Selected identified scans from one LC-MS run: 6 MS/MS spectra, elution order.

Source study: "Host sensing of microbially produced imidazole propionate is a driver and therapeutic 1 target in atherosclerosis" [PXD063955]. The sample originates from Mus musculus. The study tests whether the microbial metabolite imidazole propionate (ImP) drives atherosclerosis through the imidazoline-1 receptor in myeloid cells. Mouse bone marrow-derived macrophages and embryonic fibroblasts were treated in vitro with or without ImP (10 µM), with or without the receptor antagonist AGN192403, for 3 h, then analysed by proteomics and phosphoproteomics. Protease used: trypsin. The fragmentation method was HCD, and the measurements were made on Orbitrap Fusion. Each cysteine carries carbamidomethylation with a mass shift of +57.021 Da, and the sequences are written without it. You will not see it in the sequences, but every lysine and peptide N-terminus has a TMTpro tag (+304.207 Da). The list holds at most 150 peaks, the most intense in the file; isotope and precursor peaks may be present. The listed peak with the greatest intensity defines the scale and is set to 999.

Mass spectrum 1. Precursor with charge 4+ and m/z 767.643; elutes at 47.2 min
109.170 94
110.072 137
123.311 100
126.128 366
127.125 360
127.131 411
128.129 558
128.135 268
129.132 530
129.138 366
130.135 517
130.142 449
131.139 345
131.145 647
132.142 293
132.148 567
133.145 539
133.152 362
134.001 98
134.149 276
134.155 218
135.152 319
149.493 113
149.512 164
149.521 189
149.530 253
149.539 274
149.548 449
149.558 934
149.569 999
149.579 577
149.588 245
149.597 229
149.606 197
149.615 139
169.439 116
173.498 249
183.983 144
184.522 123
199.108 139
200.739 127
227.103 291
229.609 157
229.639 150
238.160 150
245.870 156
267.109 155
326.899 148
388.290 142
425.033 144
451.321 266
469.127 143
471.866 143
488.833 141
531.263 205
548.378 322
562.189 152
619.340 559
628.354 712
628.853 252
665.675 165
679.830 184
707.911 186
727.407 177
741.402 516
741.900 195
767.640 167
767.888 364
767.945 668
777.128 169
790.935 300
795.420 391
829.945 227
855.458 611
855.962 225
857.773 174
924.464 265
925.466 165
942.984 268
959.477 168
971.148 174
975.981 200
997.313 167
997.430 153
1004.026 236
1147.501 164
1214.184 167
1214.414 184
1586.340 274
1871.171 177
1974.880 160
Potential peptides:
1) KSCAAEPEVEPEAHEGDGDK (confidence 0.90)
Theoretical neutral mass: 3066.5386 Da; Bond coverage: 8 of 19
Identified fragments:
| m/z | ion |
|---|---|
| 628.354 | b6(2+) |
| 131.145 | reporter |
| 855.458 | b10(2+) |
| 132.148 | reporter |
| 128.129 | reporter |
| 133.145 | reporter |
| 129.132 | reporter |
| 130.135 | reporter |
| 741.402 | b8(2+) |
| 130.142 | reporter |
| 127.131 | reporter |
| 795.420 | y5 |
| 126.128 | reporter |
| 129.138 | reporter |
| 767.888 | precursor(4+) 13C |
| 133.152 | reporter |
| 127.125 | reporter |
| 131.139 | reporter |
| 135.152 | reporter |
| 790.935 | b9(2+) |
| 132.142 | reporter |
| 134.149 | reporter |
| 128.135 | reporter |
| 451.321 | y1 |
| 924.464 | y6 |
| 628.853 | b6(2+) 13C |
| 1004.026 | b13(2+) |
| 855.962 | b10(2+) 13C |
| 134.155 | reporter |
| 531.263 | y7(2+) |
| 741.900 | b8(2+) 13C |
| 679.830 | y10(2+) |
| 767.640 | precursor(4+) |
| 925.466 | y6 13C |
| 110.072 | imm H |

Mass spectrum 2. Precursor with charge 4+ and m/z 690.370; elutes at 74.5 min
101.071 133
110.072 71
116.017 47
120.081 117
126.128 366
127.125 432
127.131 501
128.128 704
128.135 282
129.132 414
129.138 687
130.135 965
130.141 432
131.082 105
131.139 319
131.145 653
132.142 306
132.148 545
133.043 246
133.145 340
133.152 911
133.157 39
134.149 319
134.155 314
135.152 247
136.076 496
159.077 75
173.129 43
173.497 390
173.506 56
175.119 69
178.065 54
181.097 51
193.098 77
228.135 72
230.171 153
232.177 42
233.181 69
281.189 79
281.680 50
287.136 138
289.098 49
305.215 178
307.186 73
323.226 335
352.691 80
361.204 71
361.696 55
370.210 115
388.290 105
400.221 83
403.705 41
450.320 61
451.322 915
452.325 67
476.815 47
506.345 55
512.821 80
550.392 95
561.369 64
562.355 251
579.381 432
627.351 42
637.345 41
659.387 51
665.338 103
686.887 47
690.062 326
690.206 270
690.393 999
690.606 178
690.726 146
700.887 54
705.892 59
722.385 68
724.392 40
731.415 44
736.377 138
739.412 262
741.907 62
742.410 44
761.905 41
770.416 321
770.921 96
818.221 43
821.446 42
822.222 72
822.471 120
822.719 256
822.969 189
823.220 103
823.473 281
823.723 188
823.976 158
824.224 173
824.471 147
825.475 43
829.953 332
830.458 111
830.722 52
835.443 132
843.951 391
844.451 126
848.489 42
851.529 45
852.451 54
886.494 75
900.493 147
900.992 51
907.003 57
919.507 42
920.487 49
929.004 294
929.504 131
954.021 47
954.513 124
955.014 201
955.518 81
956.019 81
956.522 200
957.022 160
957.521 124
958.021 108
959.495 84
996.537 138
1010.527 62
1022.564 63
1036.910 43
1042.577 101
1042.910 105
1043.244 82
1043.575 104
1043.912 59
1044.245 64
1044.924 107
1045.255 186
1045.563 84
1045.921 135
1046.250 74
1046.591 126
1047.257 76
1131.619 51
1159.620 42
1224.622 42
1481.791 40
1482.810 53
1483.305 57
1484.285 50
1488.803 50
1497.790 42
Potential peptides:
1) SAQLQHAVQSQGFIGYCQK (confidence 0.90)
Theoretical neutral mass: 2757.4518 Da; Bond coverage: 8 of 18
Identified fragments:
| m/z | ion |
|---|---|
| 130.135 | reporter |
| 451.322 | y1 |
| 133.152 | reporter |
| 128.128 | reporter |
| 129.138 | reporter |
| 131.145 | reporter |
| 132.148 | reporter |
| 127.131 | reporter |
| 136.076 | imm Y |
| 130.141 | reporter |
| 127.125 | reporter |
| 579.381 | y2 |
| 129.132 | reporter |
| 843.951 | b13(2+) |
| 126.128 | reporter |
| 133.145 | reporter |
| 770.416 | b12(2+) |
| 131.139 | reporter |
| 134.149 | reporter |
| 134.155 | reporter |
| 132.142 | reporter |
| 929.004 | b15(2+) |
| 128.135 | reporter |
| 739.412 | y3 |
| 562.355 | y2-NH3 |
| 135.152 | reporter |
| 133.043 | imm C(cam) |
| 305.215 | cleaved tag |
| 900.493 | b14(2+) |
| 101.071 | imm Q |
| 835.443 | b13-NH3(2+) |
| 929.504 | b15(2+) 13C |
| 844.451 | b13(2+) 13C |
| 120.081 | imm F |
| 370.210 | y3(2+) |
| 770.921 | b12(2+) 13C |
| 959.495 | y5 |
| 110.072 | imm H |
| 722.385 | y3-NH3 |
| 452.325 | y1 13C |
| 561.369 | y2-H2O |
| 741.907 | b11(2+) |
| 1010.527 | b16(2+) |
| 361.696 | y3-NH3(2+) |
| 1482.810 | b11 |
| 900.992 | b14(2+) 13C |
| 281.680 | y2-NH3(2+) |
| 920.487 | b15-NH3(2+) |
| 742.410 | b11(2+) 13C |
| 761.905 | b12-NH3(2+) |
| 133.157 | reporter |

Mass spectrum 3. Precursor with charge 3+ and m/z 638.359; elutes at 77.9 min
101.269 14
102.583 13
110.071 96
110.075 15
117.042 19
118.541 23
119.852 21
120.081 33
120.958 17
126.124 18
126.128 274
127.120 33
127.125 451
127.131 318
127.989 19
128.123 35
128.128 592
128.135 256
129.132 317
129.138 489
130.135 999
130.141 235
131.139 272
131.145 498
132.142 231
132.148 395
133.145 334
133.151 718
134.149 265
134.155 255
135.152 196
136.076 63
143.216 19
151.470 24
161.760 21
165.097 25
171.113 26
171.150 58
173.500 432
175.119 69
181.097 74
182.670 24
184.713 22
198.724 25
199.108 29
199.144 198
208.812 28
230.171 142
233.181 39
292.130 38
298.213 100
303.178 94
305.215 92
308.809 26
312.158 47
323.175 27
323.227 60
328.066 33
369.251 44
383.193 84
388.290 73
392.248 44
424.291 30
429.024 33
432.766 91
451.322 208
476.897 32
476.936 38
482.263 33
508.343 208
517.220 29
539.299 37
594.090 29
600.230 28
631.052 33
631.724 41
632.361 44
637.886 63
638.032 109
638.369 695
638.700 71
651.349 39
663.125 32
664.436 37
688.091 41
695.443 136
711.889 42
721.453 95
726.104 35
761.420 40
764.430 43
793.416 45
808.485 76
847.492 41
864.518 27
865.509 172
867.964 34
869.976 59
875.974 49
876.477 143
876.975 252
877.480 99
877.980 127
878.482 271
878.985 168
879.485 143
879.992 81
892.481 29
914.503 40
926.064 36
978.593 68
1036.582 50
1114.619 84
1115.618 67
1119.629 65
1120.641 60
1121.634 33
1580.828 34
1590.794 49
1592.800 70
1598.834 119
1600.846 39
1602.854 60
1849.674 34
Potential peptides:
1) SVCLIGDKEQR (confidence 0.90)
Theoretical neutral mass: 1912.0697 Da; Bond coverage: 8 of 10
Identified fragments:
| m/z | ion |
|---|---|
| 130.135 | reporter |
| 133.151 | reporter |
| 638.369 | precursor(3+) |
| 128.128 | reporter |
| 131.145 | reporter |
| 129.138 | reporter |
| 127.125 | reporter |
| 132.148 | reporter |
| 133.145 | reporter |
| 127.131 | reporter |
| 129.132 | reporter |
| 126.128 | reporter |
| 131.139 | reporter |
| 134.149 | reporter |
| 128.135 | reporter |
| 134.155 | reporter |
| 130.141 | reporter |
| 132.142 | reporter |
| 135.152 | reporter |
| 303.178 | y2 |
| 305.215 | cleaved tag |
| 432.766 | y4(2+) |
| 638.700 | precursor(3+) 13C |
| 175.119 | y1 |
| 869.976 | b10(2+) |
| 1036.582 | y6 |
| 392.248 | b1 |
| 632.361 | precursor-H2O(3+) |
| 764.430 | b4 |
| 711.889 | y9(2+) |
| 847.492 | y4-NH3 |
| 761.420 | y10(2+) |
| 651.349 | b3 |
| 128.123 | reporter |
| 127.120 | reporter |
| 864.518 | y4 |
| 126.124 | reporter |

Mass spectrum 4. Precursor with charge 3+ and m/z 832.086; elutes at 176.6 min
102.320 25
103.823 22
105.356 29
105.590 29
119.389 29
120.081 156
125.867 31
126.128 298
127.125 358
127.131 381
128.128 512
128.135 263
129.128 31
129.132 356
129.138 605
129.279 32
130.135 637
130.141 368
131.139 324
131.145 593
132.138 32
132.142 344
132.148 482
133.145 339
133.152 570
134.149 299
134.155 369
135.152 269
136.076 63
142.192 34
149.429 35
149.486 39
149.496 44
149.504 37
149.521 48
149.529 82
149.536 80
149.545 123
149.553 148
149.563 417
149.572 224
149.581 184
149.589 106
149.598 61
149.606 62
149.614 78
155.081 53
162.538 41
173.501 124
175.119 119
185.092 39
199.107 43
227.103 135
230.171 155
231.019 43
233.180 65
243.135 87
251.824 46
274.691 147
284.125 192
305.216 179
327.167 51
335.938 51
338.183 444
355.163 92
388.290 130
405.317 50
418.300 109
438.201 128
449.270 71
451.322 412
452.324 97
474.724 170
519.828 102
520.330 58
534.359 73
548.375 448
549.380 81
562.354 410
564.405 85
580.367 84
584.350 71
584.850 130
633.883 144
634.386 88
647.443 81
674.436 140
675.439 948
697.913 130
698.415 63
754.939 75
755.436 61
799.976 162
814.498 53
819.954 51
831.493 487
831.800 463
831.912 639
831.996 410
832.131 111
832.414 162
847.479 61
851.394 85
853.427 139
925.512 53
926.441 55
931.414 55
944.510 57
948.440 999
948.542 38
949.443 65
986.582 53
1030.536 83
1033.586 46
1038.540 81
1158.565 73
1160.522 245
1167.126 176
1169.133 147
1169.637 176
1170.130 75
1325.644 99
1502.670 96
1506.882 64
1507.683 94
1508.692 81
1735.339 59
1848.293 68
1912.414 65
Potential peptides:
1) GSLIPEGATGFPDPGSTSENTR (confidence 0.90)
Theoretical neutral mass: 2493.2308 Da; Bond coverage: 7 of 21
Identified fragments:
| m/z | ion |
|---|---|
| 948.440 | y9 |
| 675.439 | b4 |
| 130.135 | reporter |
| 129.138 | reporter |
| 131.145 | reporter |
| 133.152 | reporter |
| 128.128 | reporter |
| 132.148 | reporter |
| 562.354 | b3 |
| 127.131 | reporter |
| 134.155 | reporter |
| 130.141 | reporter |
| 127.125 | reporter |
| 129.132 | reporter |
| 132.142 | reporter |
| 133.145 | reporter |
| 131.139 | reporter |
| 134.149 | reporter |
| 126.128 | reporter |
| 135.152 | reporter |
| 128.135 | reporter |
| 1160.522 | y11 |
| 284.125 | internal PEG |
| 305.216 | cleaved tag |
| 474.724 | y9(2+) |
| 120.081 | imm F |
| 175.119 | y1 |
| 355.163 | internal PEGA |
| 851.394 | y8 |
| 647.443 | a4 |
| 534.359 | a3 |
| 449.270 | b2 |
| 949.443 | y9 13C |
| 931.414 | y9-NH3 |
| 132.138 | reporter |
| 129.128 | reporter |

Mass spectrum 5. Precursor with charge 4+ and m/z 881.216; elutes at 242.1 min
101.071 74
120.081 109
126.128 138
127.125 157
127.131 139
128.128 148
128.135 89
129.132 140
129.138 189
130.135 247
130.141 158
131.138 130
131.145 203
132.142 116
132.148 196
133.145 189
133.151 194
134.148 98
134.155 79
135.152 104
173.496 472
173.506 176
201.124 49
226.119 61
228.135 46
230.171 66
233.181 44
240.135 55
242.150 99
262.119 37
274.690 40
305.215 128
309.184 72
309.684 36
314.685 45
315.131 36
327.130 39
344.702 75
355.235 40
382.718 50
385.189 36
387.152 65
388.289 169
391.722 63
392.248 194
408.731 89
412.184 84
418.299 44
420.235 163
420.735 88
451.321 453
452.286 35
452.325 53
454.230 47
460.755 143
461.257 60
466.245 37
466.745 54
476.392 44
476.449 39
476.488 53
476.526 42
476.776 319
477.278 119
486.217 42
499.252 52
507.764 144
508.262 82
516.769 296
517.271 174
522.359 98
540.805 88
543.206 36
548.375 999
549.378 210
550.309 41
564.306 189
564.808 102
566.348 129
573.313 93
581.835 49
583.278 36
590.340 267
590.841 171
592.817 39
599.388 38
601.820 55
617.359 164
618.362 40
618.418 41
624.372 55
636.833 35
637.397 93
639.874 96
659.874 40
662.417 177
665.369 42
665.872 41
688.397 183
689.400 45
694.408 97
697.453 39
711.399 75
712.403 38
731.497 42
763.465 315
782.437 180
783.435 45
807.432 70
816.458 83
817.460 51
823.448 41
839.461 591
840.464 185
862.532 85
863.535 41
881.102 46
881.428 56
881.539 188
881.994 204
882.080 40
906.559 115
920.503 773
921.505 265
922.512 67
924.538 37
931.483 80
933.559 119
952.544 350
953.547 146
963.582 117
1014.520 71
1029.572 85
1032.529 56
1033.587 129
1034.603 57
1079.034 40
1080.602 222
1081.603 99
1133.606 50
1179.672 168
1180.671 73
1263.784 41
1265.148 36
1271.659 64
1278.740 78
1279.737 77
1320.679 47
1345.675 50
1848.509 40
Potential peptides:
1) SPQAQDTLGSLAGGQTGCTIQLLPEQDK (confidence 0.90)
Theoretical neutral mass: 3520.8329 Da; Bond coverage: 12 of 27
Identified fragments:
| m/z | ion |
|---|---|
| 920.503 | y5 |
| 451.321 | y1 |
| 921.505 | y5 13C |
| 130.135 | reporter |
| 131.145 | reporter |
| 132.148 | reporter |
| 392.248 | b1 |
| 133.151 | reporter |
| 129.138 | reporter |
| 133.145 | reporter |
| 688.397 | b4 |
| 617.359 | b3 |
| 130.141 | reporter |
| 127.125 | reporter |
| 128.128 | reporter |
| 460.755 | y5(2+) |
| 129.132 | reporter |
| 127.131 | reporter |
| 126.128 | reporter |
| 131.138 | reporter |
| 1033.587 | y6 |
| 566.348 | y2 |
| 305.215 | cleaved tag |
| 132.142 | reporter |
| 135.152 | reporter |
| 242.150 | internal LAG |
| 134.148 | reporter |
| 694.408 | y3 |
| 128.135 | reporter |
| 816.458 | b5 |
| 931.483 | b6 |
| 134.155 | reporter |
| 101.071 | imm Q |
| 1014.520 | b7-H2O |
| 922.512 | y5 13C2 |
| 1271.659 | b10-H2O |
| 461.257 | y5(2+) 13C |
| 1032.529 | b7 |
| 452.325 | y1 13C |
| 817.460 | b5 13C |
| 689.400 | b4 13C |
| 823.448 | y4 |
| 355.235 | internal IQL |
| 618.362 | b3 13C |
| 315.131 | internal AQD |
| 452.286 | internal QLLP |

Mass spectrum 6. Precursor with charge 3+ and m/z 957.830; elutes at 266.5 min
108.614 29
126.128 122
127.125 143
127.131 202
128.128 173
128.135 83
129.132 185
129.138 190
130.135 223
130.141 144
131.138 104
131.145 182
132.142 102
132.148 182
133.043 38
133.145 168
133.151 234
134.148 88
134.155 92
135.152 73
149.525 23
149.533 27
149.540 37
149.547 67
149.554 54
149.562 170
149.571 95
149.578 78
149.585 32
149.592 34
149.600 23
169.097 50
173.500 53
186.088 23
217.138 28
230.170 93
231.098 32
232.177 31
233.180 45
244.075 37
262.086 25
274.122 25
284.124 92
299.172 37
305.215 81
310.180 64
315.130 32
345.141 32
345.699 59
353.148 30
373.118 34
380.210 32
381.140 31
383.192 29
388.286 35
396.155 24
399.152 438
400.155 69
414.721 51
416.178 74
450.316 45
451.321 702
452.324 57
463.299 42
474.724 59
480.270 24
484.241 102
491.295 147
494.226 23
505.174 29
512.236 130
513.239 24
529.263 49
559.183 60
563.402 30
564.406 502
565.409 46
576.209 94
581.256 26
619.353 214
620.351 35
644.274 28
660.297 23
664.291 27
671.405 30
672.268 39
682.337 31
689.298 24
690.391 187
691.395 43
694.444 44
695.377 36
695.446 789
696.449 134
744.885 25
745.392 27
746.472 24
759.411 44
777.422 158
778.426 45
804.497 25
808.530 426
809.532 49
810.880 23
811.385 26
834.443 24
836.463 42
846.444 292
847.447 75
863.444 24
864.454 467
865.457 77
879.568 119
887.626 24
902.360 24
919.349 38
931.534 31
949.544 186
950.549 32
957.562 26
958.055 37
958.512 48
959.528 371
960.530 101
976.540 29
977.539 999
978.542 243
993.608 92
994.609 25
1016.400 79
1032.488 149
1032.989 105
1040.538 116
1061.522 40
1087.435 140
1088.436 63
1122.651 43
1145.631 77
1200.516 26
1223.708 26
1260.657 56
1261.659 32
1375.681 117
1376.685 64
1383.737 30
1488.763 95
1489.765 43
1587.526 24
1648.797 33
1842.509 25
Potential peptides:
1) WQASSLPADDLCTENAIMLK (confidence 0.99)
Theoretical neutral mass: 2870.4803 Da; Bond coverage: 18 of 19
Identified fragments:
| m/z | ion |
|---|---|
| 977.539 | b6 |
| 695.446 | y3 |
| 451.321 | y1 |
| 564.406 | y2 |
| 864.454 | b5 |
| 399.152 | internal PADD |
| 808.530 | y4 |
| 959.528 | b6-H2O |
| 846.444 | b5-H2O |
| 978.542 | b6 13C |
| 133.151 | reporter |
| 130.135 | reporter |
| 619.353 | b2 |
| 127.131 | reporter |
| 129.138 | reporter |
| 690.391 | b3 |
| 949.544 | a6 |
| 129.132 | reporter |
| 132.148 | reporter |
| 131.145 | reporter |
| 128.128 | reporter |
| 133.145 | reporter |
| 777.422 | b4 |
| 491.295 | b1 |
| 130.141 | reporter |
| 127.125 | reporter |
| 696.449 | y3 13C |
| 512.236 | internal PADDL |
| 126.128 | reporter |
| 879.568 | y5 |
| 1375.681 | b10 |
| 131.138 | reporter |
| 132.142 | reporter |
| 960.530 | b6-H2O 13C |
| 1488.763 | b11 |
| 993.608 | y6 |
| 284.124 | internal PAD |
| 134.155 | reporter |
| 134.148 | reporter |
| 128.135 | reporter |
| 305.215 | cleaved tag |
| 865.457 | b5 13C |
| 1145.631 | b8 |
| 847.447 | b5-H2O 13C |
| 416.178 | internal TENA |
| 135.152 | reporter |
| 400.155 | internal PADD 13C |
| 1376.685 | b10 13C |
| 452.324 | y1 13C |
| 1260.657 | b9 |
| 169.097 | internal PA |
| 809.532 | y4 13C |
| 565.409 | y2 13C |
| 778.426 | b4 13C |
| 759.411 | b4-H2O |
| 1489.765 | b11 13C |
| 1122.651 | y7 |
| 691.395 | b3 13C |
| 463.299 | a1 |
| 836.463 | a5 |
| 672.268 | internal PADDLC |
| 133.043 | imm C(cam) |
| 299.172 | internal NAI |
| 244.075 | internal CT-H2O |
| 620.351 | b2 13C |
| 1648.797 | b12 |
| 315.130 | internal ENA |
| 231.098 | internal TE |
| 345.141 | internal TEN |
| 950.549 | a6 13C |
| 1261.659 | b9 13C |
| 1383.737 | y9 |
| 505.174 | internal CTEN |
| 1223.708 | y8 |
| 262.086 | internal CT |
| 274.122 | internal LC |
| 994.609 | y6 13C |
| 513.239 | internal PADDL 13C |
| 186.088 | internal NA |